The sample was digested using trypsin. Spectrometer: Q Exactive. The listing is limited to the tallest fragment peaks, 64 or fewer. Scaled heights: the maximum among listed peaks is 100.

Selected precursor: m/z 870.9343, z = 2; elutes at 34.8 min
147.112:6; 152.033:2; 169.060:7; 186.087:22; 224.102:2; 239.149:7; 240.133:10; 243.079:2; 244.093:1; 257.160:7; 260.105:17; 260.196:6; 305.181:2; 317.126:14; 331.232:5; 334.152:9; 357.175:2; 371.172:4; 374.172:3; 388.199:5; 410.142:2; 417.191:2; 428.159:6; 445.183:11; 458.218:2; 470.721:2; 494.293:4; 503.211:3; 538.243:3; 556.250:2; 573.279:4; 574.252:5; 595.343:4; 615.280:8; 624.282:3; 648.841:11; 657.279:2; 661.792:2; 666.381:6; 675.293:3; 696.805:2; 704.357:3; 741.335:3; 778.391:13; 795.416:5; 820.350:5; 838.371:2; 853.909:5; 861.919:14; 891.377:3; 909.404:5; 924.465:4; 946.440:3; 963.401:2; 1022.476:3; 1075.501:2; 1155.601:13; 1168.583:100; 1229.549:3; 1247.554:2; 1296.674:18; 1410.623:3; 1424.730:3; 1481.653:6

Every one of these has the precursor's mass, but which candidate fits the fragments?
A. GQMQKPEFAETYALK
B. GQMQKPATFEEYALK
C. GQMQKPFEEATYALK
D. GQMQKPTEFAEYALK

C

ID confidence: 99%
Identified fragments:
y(1)	147.11
b(2)-NH3	169.06
b(2)	186.09
int QK	257.16
int QM	260.11
y(2)	260.20
b(3)	317.13
y(3)	331.23
int PFE	374.17
int MQK	388.20
a(4)	417.19
b(4)-NH3	428.16
b(4)	445.18
y(4)	494.29
int PFEE	503.21
b(9)++	538.24
b(5)-NH3	556.25
b(5)	573.28
y(5)	595.34
b(11)-H2O++	615.28
b(11)++	624.28
y(11)++	648.84
y(6)	666.38
int PFEEAT	675.29
b(12)-H2O++	696.81
y(12)-NH3++	704.36
b(13)++	741.34
y(13)++	778.39
y(7)	795.42
prec-H2O++	861.92
y(8)	924.47
b(8)	946.44
y(10)	1168.58
b(11)-H2O	1229.55
b(11)	1247.55
y(11)	1296.67
b(12)	1410.62
y(12)	1424.73
b(13)	1481.65